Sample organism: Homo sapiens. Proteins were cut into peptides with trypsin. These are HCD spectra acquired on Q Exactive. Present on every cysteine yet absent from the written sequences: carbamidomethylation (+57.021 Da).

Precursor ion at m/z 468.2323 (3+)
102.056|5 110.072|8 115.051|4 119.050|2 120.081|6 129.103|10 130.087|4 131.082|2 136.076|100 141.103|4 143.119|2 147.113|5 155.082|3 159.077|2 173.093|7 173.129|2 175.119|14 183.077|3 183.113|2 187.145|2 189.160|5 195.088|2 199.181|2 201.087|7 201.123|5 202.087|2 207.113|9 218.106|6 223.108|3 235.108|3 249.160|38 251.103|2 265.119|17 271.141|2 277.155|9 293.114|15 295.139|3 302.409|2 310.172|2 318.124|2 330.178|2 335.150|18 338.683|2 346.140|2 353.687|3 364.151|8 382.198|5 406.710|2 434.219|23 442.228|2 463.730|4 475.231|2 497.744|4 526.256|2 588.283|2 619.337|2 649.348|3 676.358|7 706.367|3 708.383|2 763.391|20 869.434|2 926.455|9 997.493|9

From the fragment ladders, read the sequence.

Precursor m/z = 468.2323, charge = 3+, neutral mass = 1401.675 Da.

y ions in order from the C-terminus, measured from water plus a proton (19.018):
y1 175.119: +156.101 = R
y2 335.150: +160.031 = C(+57.02)
y3 434.219: +99.069 = V
y(n) 676.358: +242.139 = possibly E + L/I, or K + N
y(n) 763.391: +87.033 = S
y(n) 926.455: +163.064 = Y
y(n) 997.493: +71.038 = A
From the last y ion up to MH+: 405.19 = a gap that this step does not resolve

Sequence with mass gaps: [gap 405.19]AYS[gap 242.139]VCR.

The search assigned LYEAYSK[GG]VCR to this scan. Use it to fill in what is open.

405.19: LYE, 405.190 by calculation
242.139: K[GG], 242.138 by calculation
The peptide's calculated mass is 1401.671 Da.

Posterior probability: 99%
Labelled peaks: 136.076 Imm-Y; 249.160 a2; 434.219 y3; 763.391 y5; 335.150 y2; 265.119 internal-YE-28; 293.114 internal-YE; 175.119 y1; 926.455 y6; 277.155 b2; 207.113 internal-AY-28; 997.493 y7; 364.151 internal-YEA; 173.093 internal-EA-28; 676.358 y4; 201.087 internal-EA; 382.198 y5^2+; 102.056 Imm-E; 463.730 y6^2+; 183.077 internal-EA-18; 235.108 internal-AY; 223.108 internal-YS-28; 526.256 b8-17^2+; 251.103 internal-YS; 346.140 internal-YEA-18; 318.124 y2-17; 330.178 internal-SK[GG]; 338.683 y4^2+